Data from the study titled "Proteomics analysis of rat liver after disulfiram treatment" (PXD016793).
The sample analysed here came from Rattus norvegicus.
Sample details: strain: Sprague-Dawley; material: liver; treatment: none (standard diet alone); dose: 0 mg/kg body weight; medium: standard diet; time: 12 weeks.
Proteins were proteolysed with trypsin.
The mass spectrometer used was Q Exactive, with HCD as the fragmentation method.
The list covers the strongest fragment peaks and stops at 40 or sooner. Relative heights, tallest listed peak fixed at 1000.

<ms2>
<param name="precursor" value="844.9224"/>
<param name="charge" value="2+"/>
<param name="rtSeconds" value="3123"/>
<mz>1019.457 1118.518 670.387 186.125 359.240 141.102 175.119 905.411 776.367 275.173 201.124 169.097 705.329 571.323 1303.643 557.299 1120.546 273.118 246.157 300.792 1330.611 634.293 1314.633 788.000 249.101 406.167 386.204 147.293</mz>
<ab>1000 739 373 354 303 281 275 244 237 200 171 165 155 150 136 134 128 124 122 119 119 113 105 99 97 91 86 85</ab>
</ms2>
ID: ISGQK[Carbamidomethyl]VNEAAC[Carbamidomethyl]DIAR (0.90)
Chemical formula: C68H117N23O25S
Calculated monoisotopic mass: 1687.8312 Da
Cleavages seen: 11 of 14
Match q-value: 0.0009
Neutral mass: 1687.830 Da
Stretches of unproven order: I1-S2, G3-Q4, C11-D12
Fragment matches: y1 (175.12); b2 (201.12); y2 (246.16); internal-SGQ (273.12); y3 (359.24); b4 (386.20); b5 (571.32); y5 (634.29); b6 (670.39); y6 (705.33); y7 (776.37); y8 (905.41); y9 (1019.46); y10 (1118.52); y11 (1303.64); b12 (1330.61)